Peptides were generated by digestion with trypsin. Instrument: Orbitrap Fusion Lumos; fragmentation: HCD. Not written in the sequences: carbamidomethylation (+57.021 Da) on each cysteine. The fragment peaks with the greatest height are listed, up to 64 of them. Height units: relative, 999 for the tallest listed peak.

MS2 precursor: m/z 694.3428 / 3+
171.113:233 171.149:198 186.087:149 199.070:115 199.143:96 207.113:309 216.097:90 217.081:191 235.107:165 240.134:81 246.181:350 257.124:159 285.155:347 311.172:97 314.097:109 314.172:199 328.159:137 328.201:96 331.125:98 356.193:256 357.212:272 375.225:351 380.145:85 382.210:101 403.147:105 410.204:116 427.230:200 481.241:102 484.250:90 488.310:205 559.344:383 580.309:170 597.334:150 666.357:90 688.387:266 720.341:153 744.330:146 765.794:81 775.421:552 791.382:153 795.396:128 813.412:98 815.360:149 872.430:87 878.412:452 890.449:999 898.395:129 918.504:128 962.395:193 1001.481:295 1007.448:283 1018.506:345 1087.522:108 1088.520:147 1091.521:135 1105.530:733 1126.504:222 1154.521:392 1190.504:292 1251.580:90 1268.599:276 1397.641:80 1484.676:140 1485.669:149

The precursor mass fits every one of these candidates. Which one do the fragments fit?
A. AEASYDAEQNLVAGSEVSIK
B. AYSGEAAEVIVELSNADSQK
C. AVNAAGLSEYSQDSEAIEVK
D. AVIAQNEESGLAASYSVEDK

Select C (AVNAAGLSEYSQDSEAIEVK).

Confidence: 99%
Identified fragments:
- b(2), 171.113
- internal NA, 186.087
- internal SE-H2O, 199.070
- internal SQ, 216.097
- internal SE, 217.081
- y(2), 246.181
- internal NAA, 257.124
- b(3), 285.155
- internal EAI, 314.172
- internal SQD, 331.125
- b(4), 356.193
- y(3)-H2O, 357.212
- y(3), 375.225
- internal SEY, 380.145
- internal DSEA, 403.147
- b(5)-NH3, 410.204
- b(5), 427.230
- b(6), 484.250
- y(4), 488.310
- y(5), 559.344
- b(7)-NH3, 580.309
- b(7), 597.334
- b(8)-H2O, 666.357
- y(6), 688.387
- y(7), 775.421
- b(9)-H2O, 795.396
- b(9), 813.412
- y(8)-H2O, 872.430
- y(8), 890.449
- y(9)-NH3, 1001.481
- y(9), 1018.506
- y(10)-H2O, 1087.522
- y(10)-NH3, 1088.520
- y(10), 1105.530
- y(11)-NH3, 1251.580
- y(11), 1268.599
- y(12), 1397.641
- y(13), 1484.676
- y(13) isotope, 1485.669